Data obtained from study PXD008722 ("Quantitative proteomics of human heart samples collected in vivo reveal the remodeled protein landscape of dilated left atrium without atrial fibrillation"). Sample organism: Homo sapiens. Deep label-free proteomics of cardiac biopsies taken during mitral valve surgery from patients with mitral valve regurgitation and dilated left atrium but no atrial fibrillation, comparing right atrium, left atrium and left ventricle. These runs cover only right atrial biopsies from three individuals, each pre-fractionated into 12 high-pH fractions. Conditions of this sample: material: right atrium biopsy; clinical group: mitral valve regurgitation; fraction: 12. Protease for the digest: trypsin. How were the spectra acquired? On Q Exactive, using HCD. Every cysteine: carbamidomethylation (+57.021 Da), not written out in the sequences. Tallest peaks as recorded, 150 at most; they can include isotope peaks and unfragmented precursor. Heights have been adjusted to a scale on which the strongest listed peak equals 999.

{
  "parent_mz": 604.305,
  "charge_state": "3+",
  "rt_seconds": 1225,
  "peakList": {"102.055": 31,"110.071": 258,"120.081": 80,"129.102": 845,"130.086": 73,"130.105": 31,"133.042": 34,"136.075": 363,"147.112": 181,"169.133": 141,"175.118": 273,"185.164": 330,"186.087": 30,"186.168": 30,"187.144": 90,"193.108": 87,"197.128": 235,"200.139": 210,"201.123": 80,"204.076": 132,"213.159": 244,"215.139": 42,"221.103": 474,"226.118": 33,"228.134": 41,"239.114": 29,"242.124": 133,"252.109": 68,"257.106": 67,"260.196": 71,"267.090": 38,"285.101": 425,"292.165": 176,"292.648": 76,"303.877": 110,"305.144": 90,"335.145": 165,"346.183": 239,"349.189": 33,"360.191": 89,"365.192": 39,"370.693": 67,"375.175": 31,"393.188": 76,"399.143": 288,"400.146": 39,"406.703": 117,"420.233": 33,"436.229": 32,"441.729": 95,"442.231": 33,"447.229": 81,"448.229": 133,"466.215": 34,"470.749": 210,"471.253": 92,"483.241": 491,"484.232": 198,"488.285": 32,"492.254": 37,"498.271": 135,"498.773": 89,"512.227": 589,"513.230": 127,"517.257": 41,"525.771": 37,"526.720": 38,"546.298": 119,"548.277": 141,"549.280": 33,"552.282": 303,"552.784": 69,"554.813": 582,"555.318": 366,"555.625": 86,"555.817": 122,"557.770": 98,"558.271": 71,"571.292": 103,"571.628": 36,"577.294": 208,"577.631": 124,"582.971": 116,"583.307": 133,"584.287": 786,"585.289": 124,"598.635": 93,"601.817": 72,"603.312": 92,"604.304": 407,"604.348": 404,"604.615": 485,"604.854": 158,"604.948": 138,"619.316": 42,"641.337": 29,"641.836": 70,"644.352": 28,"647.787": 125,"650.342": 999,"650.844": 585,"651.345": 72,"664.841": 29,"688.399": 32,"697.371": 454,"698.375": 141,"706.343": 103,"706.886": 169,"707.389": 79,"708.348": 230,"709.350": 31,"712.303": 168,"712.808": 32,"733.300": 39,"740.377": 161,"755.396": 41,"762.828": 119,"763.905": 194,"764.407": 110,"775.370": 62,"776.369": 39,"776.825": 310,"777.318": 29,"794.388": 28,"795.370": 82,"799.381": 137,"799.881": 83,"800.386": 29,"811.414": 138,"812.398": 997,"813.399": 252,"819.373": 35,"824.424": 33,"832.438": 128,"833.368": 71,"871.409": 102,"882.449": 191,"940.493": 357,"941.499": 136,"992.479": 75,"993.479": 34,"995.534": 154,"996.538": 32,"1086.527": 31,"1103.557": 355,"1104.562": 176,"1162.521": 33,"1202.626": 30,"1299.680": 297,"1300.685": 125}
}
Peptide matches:
1. M(ox)HNIPVYKDITHGNR - 99%
PTMs: oxidation on M1
Formula: C78H123N25O23S
Calculated monoisotopic mass: 1809.8944 Da
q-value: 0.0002
Protein: Large ribosomal subunit protein mL49 (MRPL49, Q13405)
Protein's organism: Homo sapiens
Identified fragments: imm H (110.07) | imm Y (136.08) | internal-PV-CO (169.13) | y_1 (175.12) | internal-IT-CO (187.14) | internal-PV (197.13) | internal-NI-CO (200.14) | internal-IT (215.14) | b_2-CH4SO (221.10) | internal-NI (228.13) | internal-TH (239.11) | y_4 2+ (242.12) | internal-HN (252.11) | a_2 (257.11) | b_2-H2O (267.09) | b_2 (285.10) | internal-YK (292.17) | y_5 2+ (292.65) | b_5 2+ (305.14) | b_3-CH4SO (335.15) | y_3 (346.18) | y_6 2+ (349.19) | internal-PVY (360.19) | internal-HNI (365.19) | b_3 (399.14) | b_3 13C (400.15) | y_7 2+ (406.70) | b_4-CH4SO (448.23) | y_4-NH3 (466.22) | y_8 2+ (470.75) | y_8 2+ 13C (471.25) | y_4 (483.24) | a_4 (484.23) | internal-PVYK (488.29) | b_4 (512.23) | b_4 13C (513.23) | y_9 2+ (552.28) | y_9 2+ 13C (552.78) | b_9 2+ (557.77) | b_9 2+ 13C (558.27) | prec-CH4SO 3+ (582.97) | prec-CH4SO 3+ 13C (583.31) | y_5 (584.29) | y_5 13C (585.29) | y_10 2+ (601.82) | internal-PVYKD (603.31) | prec 3+ (604.30) | y_11-H2O 2+ (641.34) | b_6-CH4SO (644.35) | y_11 2+ (650.34) | y_11 2+ 13C (650.84) | y_11 2+ 13C2 (651.35) | b_11 2+ (664.84) | y_6 (697.37) | y_6 13C (698.38) | y_12 2+ (706.89) | y_12 2+ 13C (707.39) | b_6 (708.35) | b_6 13C (709.35) | y_13-NH3 2+ (755.40) | y_13 2+ (763.91) | y_13 2+ 13C (764.41) | y_7-H2O (794.39) | y_7-NH3 (795.37) | y_7 (812.40) | y_7 13C (813.40) | y_14 2+ (832.44) | b_7 (871.41) | y_8 (940.49) | y_8 13C (941.50) | y_9-NH3 (1086.53) | y_9 (1103.56) | y_9 13C (1104.56) | y_10 (1202.63) | y_11 (1299.68) | y_11 13C (1300.69)